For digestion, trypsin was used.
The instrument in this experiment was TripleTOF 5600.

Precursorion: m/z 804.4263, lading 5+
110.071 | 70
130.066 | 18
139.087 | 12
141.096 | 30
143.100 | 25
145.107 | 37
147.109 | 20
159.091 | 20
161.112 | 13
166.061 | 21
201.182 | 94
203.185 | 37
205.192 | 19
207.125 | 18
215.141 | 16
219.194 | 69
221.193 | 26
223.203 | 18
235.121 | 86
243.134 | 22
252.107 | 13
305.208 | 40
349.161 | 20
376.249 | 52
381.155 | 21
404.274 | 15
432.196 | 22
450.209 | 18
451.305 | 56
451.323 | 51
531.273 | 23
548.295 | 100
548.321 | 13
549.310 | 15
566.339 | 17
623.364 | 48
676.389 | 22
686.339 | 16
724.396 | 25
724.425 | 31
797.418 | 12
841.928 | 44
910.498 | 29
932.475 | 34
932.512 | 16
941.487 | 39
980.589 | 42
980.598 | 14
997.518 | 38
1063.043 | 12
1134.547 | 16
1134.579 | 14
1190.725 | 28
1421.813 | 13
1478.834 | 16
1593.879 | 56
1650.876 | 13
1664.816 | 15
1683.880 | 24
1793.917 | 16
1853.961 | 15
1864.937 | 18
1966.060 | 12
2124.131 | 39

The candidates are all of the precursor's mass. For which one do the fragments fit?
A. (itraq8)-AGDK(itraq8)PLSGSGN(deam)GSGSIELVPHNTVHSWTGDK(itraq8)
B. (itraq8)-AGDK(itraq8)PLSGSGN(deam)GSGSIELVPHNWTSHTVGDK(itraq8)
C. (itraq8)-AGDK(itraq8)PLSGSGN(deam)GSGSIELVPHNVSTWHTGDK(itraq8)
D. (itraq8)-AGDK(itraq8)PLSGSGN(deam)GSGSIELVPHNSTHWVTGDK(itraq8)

A = (itraq8)-AGDK(itraq8)PLSGSGN(deam)GSGSIELVPHNTVHSWTGDK(itraq8). Matched ions (b and y): 18 for A, 14 for B, 15 for C and 15 for D.

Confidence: 90%
Peak identities:
Imm-H: 110.071
Imm-W: 159.091
int IE: 243.134
int HN: 252.107
int PHN: 349.161
b1: 376.249
int PHNT: 450.209
y1: 451.323
b3: 548.295
y2-17: 549.310
y2: 566.339
y3: 623.364
y4: 724.425
y12^2: 841.928
y5: 910.498
b15-18^2: 932.475
b15^2: 941.487
b4: 980.598
y6: 997.518
y7: 1134.579
b6: 1190.725
b9: 1421.813
b10: 1478.834
b11: 1593.879
b12: 1650.876
y12-18: 1664.816
b15-17: 1864.937
b17: 2124.131